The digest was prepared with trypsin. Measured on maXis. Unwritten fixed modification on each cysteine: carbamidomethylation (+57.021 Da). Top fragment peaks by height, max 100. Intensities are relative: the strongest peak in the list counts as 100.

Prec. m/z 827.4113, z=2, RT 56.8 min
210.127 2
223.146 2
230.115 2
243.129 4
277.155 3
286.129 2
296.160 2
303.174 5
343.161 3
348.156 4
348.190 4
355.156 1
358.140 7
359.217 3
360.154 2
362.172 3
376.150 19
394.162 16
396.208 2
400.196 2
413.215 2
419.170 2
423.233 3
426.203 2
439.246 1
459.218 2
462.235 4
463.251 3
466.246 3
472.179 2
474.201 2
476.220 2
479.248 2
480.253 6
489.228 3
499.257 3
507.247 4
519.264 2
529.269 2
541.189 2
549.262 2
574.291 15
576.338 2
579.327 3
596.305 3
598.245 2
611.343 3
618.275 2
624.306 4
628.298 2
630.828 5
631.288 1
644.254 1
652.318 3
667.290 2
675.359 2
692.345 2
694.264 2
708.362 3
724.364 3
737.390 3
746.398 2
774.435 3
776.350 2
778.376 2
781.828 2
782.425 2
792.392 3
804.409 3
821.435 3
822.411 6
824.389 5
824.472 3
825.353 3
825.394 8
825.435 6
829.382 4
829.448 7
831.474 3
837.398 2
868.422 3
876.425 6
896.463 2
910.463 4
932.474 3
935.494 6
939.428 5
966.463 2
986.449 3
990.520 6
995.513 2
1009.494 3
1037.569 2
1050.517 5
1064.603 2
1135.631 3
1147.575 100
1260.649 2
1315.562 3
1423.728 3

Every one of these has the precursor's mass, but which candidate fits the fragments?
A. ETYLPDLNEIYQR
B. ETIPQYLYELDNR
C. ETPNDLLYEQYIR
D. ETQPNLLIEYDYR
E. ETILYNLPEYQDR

Select A (ETYLPDLNEIYQR).

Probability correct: 99%
Fragment assignments: 1147.575 -> y_9; 376.150 -> b_3-H2O; 394.162 -> b_3; 574.291 -> y_9(2+); 935.494 -> y_7; 822.411 -> y_6; 1050.517 -> y_8; 630.828 -> y_10(2+); 303.174 -> y_2; 507.247 -> b_4; 489.228 -> b_4-H2O; 343.161 -> int(DLN); 466.246 -> y_3; 1423.728 -> y_11; 277.155 -> int(YL); 708.362 -> y_5; 804.409 -> y_6-H2O; 579.327 -> y_4; 479.248 -> a_4; 1260.649 -> y_10